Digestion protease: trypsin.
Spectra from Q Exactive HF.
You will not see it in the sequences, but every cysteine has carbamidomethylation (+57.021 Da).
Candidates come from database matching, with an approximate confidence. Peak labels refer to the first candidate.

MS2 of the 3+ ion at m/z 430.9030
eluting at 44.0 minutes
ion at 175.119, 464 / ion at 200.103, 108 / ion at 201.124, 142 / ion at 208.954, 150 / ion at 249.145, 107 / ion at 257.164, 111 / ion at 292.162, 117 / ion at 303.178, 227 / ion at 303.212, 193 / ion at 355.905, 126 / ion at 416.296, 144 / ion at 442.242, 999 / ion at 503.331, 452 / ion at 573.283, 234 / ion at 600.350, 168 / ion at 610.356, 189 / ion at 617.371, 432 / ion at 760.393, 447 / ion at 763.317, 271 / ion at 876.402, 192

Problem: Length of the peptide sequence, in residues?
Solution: The peptide is 11 residues long.

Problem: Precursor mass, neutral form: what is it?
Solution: In daltons, 1289.687, from (m/z − 1.00728) × 3.

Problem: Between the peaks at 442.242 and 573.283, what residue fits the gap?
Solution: Difference 131.041, in line with methionine (M) (residue mass 131.040).

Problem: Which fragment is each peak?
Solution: y1 at 175.119, internal SL at 201.124, y2 at 303.212, y3 at 416.296, b4 at 442.242, y4 at 503.331, b5 at 573.283, y5-NH3 at 600.350, y5 at 617.371

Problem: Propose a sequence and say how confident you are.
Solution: IRGDMTNSLKR (confidence 0.99)

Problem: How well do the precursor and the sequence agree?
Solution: We calculate m/z 430.9031, so the error is -0.2 ppm.